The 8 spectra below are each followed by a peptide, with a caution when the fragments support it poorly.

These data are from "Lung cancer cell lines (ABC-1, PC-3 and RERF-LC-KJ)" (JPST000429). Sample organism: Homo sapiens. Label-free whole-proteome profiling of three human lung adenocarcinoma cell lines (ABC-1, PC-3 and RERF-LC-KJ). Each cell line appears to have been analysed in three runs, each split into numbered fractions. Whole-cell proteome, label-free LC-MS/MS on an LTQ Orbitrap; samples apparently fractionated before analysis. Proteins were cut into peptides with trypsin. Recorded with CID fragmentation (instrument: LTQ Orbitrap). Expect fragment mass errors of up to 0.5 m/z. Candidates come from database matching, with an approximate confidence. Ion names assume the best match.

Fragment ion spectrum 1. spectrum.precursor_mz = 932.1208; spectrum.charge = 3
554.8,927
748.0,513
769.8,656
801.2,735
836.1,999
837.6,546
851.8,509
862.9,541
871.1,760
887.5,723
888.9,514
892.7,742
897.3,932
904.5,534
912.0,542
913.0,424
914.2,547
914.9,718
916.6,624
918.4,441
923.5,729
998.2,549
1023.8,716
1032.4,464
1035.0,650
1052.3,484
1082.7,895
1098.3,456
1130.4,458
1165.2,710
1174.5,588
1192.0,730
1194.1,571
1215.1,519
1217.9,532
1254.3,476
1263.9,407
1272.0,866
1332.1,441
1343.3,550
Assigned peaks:
- 887.5: y8
- 1130.4: y10
- 801.2: y14++
- 897.3: b15++
Best hit: VEEDDYPSEELLEDENAINAKRSK at M+1 [0.30]
Neutral mass: 2793.341 Da (M+1 peak)

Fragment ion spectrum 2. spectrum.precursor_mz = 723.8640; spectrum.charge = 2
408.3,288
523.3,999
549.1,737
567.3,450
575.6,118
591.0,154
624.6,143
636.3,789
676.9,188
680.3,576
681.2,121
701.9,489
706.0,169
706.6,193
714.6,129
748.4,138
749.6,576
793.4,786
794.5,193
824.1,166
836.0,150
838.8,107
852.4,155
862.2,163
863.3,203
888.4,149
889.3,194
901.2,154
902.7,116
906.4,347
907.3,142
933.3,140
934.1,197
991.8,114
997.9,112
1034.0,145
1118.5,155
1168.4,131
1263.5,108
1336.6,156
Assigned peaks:
- 408.3: y3
- 523.3: y4
- 636.3: y5
- 749.6: y6
- 575.6: y10++
- 567.3: b6-H2O
- 680.3: b7-H2O
- 793.4: b8-H2O
- 681.2: b7-H2O isotope
- 794.5: b8-H2O isotope
Best hit: EPADTALLLDNM[+15.9949]K [0.99]
Calculated monoisotopic mass: 1445.7072 Da | Precursor mass error: +4.3 ppm | Neutral mass: 1445.713 Da

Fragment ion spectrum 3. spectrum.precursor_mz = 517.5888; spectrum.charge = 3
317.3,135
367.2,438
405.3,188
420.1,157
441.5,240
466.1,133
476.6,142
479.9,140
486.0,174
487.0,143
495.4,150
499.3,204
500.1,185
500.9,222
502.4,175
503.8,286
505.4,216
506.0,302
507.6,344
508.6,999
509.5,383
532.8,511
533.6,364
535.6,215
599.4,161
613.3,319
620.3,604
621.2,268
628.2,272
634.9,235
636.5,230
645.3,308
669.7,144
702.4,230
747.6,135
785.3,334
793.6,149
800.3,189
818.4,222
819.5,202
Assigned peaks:
- 405.3: y3
- 620.3: y6
- 367.2: y7++
- 505.4: y9++
- 317.3: b4
- 818.4: b8
- 500.9: b10-H2O++
- 621.2: y6 isotope
Best hit: SGGDKPYLISGADDR [0.99]
Calculated monoisotopic mass: 1549.7372 Da | Precursor mass error: +4.7 ppm | Neutral mass: 1549.745 Da

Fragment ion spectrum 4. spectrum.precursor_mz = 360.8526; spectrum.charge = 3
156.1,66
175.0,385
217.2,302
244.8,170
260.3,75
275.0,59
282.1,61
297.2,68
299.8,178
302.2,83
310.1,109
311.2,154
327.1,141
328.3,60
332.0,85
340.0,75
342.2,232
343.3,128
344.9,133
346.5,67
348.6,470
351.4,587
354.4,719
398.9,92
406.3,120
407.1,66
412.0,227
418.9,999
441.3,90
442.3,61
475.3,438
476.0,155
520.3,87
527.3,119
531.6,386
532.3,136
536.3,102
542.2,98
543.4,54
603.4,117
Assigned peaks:
- 260.3: y2
- 520.3: y4
- 311.2: y5++
- 542.2: b5-H2O
Best hit: QQDSTYPIK at M+1 [0.95]
Calculated monoisotopic mass: 1078.5295 Da | Neutral mass: 1079.536 Da (M+1 peak)

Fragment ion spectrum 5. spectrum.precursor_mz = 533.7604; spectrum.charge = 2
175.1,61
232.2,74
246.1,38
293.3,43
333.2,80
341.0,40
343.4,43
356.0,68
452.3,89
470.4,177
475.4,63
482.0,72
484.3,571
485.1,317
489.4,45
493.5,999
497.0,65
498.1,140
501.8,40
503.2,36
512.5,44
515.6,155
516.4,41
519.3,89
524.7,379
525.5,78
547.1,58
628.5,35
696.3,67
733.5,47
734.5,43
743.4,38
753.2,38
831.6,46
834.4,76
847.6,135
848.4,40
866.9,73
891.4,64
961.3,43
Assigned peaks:
- 452.3: b5
- 524.7: precursor-H2O++
Best hit: SSGGYEPRGR at M+1 [0.99]
Calculated monoisotopic mass: 1064.4999 Da | Neutral mass: 1065.506 Da (M+1 peak)

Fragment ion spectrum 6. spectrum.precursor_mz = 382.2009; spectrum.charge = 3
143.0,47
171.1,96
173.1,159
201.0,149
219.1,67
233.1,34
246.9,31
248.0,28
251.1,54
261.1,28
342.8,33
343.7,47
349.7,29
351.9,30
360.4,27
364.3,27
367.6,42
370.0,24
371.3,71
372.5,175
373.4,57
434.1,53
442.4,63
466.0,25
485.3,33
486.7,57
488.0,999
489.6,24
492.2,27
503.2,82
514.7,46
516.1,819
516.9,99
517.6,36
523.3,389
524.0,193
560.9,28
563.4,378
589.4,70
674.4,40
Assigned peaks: -
Best hit: unidentified
Neutral mass: 1143.581 Da

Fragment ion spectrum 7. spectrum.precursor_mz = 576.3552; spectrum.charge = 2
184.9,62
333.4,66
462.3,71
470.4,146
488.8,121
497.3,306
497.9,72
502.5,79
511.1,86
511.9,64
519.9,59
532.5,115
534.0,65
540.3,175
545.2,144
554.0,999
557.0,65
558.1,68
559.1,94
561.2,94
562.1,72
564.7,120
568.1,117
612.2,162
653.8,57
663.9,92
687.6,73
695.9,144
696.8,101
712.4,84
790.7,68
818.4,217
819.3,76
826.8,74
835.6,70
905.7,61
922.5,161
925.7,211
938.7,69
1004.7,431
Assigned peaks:
- 612.2: y5
- 925.7: y8
- 519.9: y9++
- 540.3: b5
- 790.7: b7
- 1004.7: b9
- 511.1: y9-H2O++
Best hit: ILVTLLHTLE [0.99]
Calculated monoisotopic mass: 1150.6962 Da | Precursor mass error: -0.3 ppm | Neutral mass: 1150.696 Da

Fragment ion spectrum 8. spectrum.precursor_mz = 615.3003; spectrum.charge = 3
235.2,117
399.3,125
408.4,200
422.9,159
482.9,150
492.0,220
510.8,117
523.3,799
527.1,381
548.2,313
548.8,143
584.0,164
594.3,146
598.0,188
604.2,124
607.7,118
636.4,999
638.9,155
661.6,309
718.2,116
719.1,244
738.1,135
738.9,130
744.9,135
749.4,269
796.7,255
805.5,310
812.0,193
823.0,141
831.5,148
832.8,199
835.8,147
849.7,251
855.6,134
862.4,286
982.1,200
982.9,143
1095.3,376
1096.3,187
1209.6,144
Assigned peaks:
- 408.4: y3
- 523.3: y4
- 636.4: y5
- 749.4: y6
- 862.4: y7
- 805.5: y14++
- 235.2: b2
- 527.1: b4
- 492.0: b9++
- 1095.3: b10
- 548.2: b10++
- 661.6: b12++
- 719.1: b13++
- 849.7: b15++
- 482.9: b9-H2O++
- 1096.3: b10 isotope
Best hit: YAYEPADTALLLDNM[+15.9949]K [0.90]
Calculated monoisotopic mass: 1842.8710 Da | Precursor mass error: +4.4 ppm | Neutral mass: 1842.879 Da